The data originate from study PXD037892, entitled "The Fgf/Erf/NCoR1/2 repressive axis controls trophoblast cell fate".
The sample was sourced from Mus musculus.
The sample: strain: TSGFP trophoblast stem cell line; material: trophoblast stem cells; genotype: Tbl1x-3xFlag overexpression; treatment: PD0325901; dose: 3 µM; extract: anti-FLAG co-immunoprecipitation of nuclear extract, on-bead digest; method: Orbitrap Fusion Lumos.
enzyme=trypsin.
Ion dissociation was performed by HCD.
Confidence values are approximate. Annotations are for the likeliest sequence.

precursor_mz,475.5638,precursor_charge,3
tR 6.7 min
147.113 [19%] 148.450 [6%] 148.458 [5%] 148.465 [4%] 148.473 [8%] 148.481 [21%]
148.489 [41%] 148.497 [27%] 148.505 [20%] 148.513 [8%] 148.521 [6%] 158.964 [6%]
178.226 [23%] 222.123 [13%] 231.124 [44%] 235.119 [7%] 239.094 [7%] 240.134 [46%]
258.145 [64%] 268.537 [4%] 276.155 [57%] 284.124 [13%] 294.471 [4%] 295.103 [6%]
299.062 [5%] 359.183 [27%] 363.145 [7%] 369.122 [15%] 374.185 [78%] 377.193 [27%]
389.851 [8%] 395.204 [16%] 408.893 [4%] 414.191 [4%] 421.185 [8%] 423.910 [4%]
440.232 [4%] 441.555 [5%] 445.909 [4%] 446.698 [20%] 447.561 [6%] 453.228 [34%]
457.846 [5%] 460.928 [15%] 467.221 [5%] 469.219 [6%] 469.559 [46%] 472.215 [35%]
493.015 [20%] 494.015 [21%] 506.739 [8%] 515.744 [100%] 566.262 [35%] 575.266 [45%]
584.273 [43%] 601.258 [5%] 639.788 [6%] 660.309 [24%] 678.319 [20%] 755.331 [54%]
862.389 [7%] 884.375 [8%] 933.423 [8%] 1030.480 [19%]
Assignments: 147.11 (y1), 235.12 (HP internal), 240.13 (b2-H2O), 258.15 (b2), 276.16 (y2), 284.12 (PAD internal), 374.19 (y6++), 377.19 (b3-H2O), 389.85 (y10+++), 395.20 (b3), 421.19 (HPAD internal), 453.23 (b8++), 467.22 (y8++), 469.56 (precursor-H2O+++), 472.22 (DARE internal), 506.74 (y9-H2O++), 515.74 (y9++), 566.26 (b10-H2O++), 575.27 (b10++), 584.27 (y10++), 639.79 (b11++), 660.31 (b6-H2O), 678.32 (b6), 862.39 (y7), 933.42 (y8), 1030.48 (y9)
Peptide candidates:
* EKHPADAREDEK [99%]
Mods: none
Theoretical neutral mass: 1423.6692 Da
Error: +0.3 ppm
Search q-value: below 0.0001
Protein match: Elongin-A (Eloa, Q8CB77)
Protein's organism: Mus musculus
Residues whose order the peaks leave open: E1-K2, A7-R8, E9-D10